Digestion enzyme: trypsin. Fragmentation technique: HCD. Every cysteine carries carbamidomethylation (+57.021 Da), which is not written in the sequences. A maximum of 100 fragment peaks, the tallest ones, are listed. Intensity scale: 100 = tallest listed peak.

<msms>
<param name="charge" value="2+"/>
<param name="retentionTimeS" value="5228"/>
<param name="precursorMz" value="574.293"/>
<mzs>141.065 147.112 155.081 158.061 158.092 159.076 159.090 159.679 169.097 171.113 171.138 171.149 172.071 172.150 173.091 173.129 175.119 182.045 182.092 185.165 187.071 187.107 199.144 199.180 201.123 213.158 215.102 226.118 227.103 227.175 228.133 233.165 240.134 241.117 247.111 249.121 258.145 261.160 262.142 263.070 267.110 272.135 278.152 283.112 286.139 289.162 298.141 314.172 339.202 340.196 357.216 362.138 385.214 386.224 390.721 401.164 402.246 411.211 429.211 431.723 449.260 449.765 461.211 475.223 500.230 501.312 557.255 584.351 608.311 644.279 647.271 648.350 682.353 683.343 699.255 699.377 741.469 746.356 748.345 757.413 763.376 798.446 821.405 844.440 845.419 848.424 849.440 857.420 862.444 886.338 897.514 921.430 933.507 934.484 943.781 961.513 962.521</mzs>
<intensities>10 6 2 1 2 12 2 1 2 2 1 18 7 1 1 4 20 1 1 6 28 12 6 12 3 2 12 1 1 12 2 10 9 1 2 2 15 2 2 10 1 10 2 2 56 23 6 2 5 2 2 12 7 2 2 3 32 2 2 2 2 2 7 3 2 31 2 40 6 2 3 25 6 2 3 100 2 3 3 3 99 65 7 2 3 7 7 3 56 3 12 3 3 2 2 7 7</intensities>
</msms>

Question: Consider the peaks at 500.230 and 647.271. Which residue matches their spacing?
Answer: Taking the difference yields 147.041, in agreement with methionine (M) with oxidation, residue mass 147.035.

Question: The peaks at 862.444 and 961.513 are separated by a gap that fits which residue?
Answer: The distance between the peaks is 99.069, which fits the residue mass of valine (V), 99.068.

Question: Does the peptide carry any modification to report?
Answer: Yes, record oxidation on M6.

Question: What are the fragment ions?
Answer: 158.092 y1-17, 159.076 a2, 171.149 internal VV-28, 172.150 internal VV-28+i, 175.119 y1, 185.165 internal VI-28, 187.071 b2, 187.107 internal DV-28, 199.144 internal VV, 213.158 internal VI, 215.102 internal DV, 228.133 internal IN, 247.111 internal M[+15.9949]V, 258.145 a3, 263.070 internal DM[+15.9949], 272.135 y2-17, 286.139 b3, 289.162 y2, 314.172 internal DVV, 362.138 internal VDM[+15.9949], 402.246 y3, 431.723 y7^2, 475.223 internal DM[+15.9949]VI, 500.230 b5, 501.312 y4, 584.351 y5-64, 647.271 b6, 648.350 y5, 699.377 y6-64, 746.356 y6-17, 763.376 y6, 798.446 y7-64, 844.440 y7-18, 845.419 y7-17, 862.444 y7, 897.514 y8-64, 961.513 y8, 962.521 y8+i

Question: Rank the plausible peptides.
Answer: ADVVDM[+15.9949]VINR
Confidence in the match: almost certain, 99%

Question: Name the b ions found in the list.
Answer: b2, b3, b5 and b6.